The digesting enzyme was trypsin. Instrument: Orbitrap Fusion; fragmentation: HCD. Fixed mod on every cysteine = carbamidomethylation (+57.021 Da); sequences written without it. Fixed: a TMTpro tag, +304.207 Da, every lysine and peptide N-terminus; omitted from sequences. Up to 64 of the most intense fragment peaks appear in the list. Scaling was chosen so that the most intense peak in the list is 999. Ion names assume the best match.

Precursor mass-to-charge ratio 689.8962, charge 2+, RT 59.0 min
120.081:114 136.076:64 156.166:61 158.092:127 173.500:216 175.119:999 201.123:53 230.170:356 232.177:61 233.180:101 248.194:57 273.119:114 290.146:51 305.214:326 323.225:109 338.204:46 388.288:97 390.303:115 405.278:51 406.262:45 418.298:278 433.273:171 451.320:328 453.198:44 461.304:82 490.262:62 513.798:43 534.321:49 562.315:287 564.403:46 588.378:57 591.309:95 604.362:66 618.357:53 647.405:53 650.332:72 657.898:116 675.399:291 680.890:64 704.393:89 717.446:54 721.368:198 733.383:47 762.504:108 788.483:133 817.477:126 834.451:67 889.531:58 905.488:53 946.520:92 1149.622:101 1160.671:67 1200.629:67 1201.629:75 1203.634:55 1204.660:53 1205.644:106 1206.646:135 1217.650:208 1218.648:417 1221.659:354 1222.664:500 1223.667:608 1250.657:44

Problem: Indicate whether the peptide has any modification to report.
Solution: No reportable modification.

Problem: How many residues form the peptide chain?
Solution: 9 amino acid residues.

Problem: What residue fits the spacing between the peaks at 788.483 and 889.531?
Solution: The separation is 101.048, consistent with threonine (T) at residue mass 101.048.

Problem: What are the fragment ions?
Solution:
y_1 175.119
y_2 290.146
y_4 490.262
y_5 591.309
y_6 704.393
y_7 817.477
y_8 946.520
b_1 433.273
b_2 562.315
b_3 675.399
b_4 788.483
b_5 889.531
y_1-17 158.092
y_2-17 273.119
a_1 405.278
a_2 534.321
a_3 647.405
precursor-18^2+ 680.890
whole tag 305.214

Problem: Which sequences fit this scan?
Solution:
1. QEILTSLDR, probability 99%

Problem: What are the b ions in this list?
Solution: b1, b2, b3, b4 and b5.

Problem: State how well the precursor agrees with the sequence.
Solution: theoretical_mz=689.8967; error=-0.7 ppm.